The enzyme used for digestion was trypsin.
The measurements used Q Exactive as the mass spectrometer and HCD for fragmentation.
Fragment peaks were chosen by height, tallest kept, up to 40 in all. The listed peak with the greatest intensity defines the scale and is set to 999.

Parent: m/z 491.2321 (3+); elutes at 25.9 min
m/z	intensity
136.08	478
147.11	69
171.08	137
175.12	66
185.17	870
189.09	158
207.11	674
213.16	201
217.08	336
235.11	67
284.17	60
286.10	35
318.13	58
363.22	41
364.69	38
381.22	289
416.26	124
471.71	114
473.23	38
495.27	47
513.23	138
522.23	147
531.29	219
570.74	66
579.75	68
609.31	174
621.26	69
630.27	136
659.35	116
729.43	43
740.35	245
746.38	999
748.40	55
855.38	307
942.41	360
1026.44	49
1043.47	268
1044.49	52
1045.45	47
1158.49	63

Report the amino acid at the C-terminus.
Lysine, i.e. K.

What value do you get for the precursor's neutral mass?
Subtract 1.00728 from the m/z and multiply the result by 3: 1470.674 Da.

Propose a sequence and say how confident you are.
{"VITDTSDMNNPHK": "99%"}

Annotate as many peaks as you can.
a2 185.17, y8 942.41, TD internal 217.08, y7 855.38, y3 381.22, y9 1043.47, y6 740.35, b2 213.16, y5 609.31, TS internal 189.09, y9++ 522.23, y9-H2O++ 513.23, TS-H2O internal 171.08, y11++ 630.27, y8++ 471.71, y11-H2O++ 621.26, y1 147.11, y10++ 579.75, y10-H2O++ 570.74, y10 1158.49, y2 284.17, TDT internal 318.13, y9-NH3 1026.44, y4 495.27, y3-H2O 363.22

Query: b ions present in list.
b2.